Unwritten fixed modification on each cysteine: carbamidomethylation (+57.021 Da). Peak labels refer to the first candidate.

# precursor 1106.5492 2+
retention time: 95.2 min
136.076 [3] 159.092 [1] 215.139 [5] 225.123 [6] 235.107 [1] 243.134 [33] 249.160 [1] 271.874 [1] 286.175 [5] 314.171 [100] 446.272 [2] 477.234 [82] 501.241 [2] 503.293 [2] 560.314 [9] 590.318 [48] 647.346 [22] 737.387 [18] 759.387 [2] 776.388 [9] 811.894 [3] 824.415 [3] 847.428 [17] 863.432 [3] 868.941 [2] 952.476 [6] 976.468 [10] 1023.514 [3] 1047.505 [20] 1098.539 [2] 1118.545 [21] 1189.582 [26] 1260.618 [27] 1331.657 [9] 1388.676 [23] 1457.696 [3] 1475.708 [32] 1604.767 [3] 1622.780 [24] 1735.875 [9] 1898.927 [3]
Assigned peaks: {"136.076": "Y immonium", "215.139": "a2", "225.123": "b2-H2O", "235.107": "int. AY", "243.134": "b2", "286.175": "a3", "314.171": "b3", "446.272": "y5", "477.234": "b4", "503.293": "y6", "560.314": "y7", "590.318": "b5", "647.346": "y8", "737.387": "b6", "776.388": "y9", "811.894": "y19++", "824.415": "b7", "847.428": "y10", "863.432": "b8-H2O", "952.476": "b9", "976.468": "y11", "1023.514": "b10", "1047.505": "y12", "1118.545": "y13", "1189.582": "y14", "1260.618": "y15", "1331.657": "y16", "1388.676": "y17", "1457.696": "y18-H2O", "1475.708": "y18", "1604.767": "y19-H2O", "1622.780": "y19", "1735.875": "y20", "1898.927": "y21"}
Best hit: (fo)-TLAYLFSGAAAAAEAESGGGGGKK
Chance of being right: 90%
Modified residues: formylation on the N-terminus; Theoretical neutral mass: 2211.0808 Da; Error: +1.4 ppm; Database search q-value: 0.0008; Taxon: Mus musculus

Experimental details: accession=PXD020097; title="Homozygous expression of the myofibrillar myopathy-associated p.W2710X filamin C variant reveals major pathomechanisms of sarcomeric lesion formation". Sampled organism(s): Mus musculus. The sample: material: soleus muscle fiber sarcoplasm, laser-microdissected; extract: tryptic digest. Peptides were produced with trypsin as the protease. The data come from Q Exactive.